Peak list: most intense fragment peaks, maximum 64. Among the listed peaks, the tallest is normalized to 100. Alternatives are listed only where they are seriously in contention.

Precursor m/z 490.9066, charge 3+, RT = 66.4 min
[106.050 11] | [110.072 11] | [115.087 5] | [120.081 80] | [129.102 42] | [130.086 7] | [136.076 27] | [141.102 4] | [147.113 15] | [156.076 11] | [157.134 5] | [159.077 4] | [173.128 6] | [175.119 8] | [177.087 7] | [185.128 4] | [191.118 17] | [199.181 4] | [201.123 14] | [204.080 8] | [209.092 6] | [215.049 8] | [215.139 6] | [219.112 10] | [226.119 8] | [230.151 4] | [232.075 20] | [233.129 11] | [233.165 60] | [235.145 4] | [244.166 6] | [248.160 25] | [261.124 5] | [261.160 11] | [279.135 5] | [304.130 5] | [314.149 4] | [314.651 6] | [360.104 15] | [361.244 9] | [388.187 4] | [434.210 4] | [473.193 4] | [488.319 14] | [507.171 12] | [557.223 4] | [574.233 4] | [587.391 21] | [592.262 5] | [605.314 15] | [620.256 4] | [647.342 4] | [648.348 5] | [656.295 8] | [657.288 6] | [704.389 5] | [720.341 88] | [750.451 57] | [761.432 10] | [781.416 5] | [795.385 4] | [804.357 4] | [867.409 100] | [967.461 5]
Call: TVFQQDFTDIEK
Estimated probability: 0.20
Also possible: DKPYFDAEHVIH (0.15)
More than one peptide fits the precursor and some of the fragments.
Precursor neutral mass: 1469.698 Da
Fragment assignments, assuming the first:
[106.050 11] [?] | [110.072 11] [?] | [115.087 5] [?] | [120.081 80] [F immonium] | [129.102 42] [y(1)-H2O] | [130.086 7] [y(1)-NH3] | [136.076 27] [?] | [141.102 4] [?] | [147.113 15] [y(1)] | [156.076 11] [?] | [157.134 5] [?] | [159.077 4] [?] | [173.128 6] [a(2)] | [175.119 8] [?] | [177.087 7] [?] | [185.128 4] [?] | [191.118 17] [?] | [199.181 4] [?] | [201.123 14] [b(2)] | [204.080 8] [?] | [209.092 6] [?] | [215.049 8] [?] | [215.139 6] [?] | [219.112 10] [?] | [226.119 8] [?] | [230.151 4] [?] | [232.075 20] [?] | [233.129 11] [?] | [233.165 60] [?] | [235.145 4] [?] | [244.166 6] [?] | [248.160 25] [?] | [261.124 5] [?] | [261.160 11] [?] | [279.135 5] [?] | [304.130 5] [?] | [314.149 4] [?] | [314.651 6] [?] | [360.104 15] [?] | [361.244 9] [?] | [388.187 4] [?] | [434.210 4] [y(7)^2] | [473.193 4] [?] | [488.319 14] [?] | [507.171 12] [?] | [557.223 4] [?] | [574.233 4] [?] | [587.391 21] [?] | [592.262 5] [?] | [605.314 15] [y(5)] | [620.256 4] [?] | [647.342 4] [?] | [648.348 5] [?] | [656.295 8] [?] | [657.288 6] [?] | [704.389 5] [?] | [720.341 88] [?] | [750.451 57] [?] | [761.432 10] [?] | [781.416 5] [?] | [795.385 4] [?] | [804.357 4] [?] | [867.409 100] [y(7)] | [967.461 5] [b(8)]

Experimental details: The peptides come from proteins digested with trypsin. Fragmented using HCD.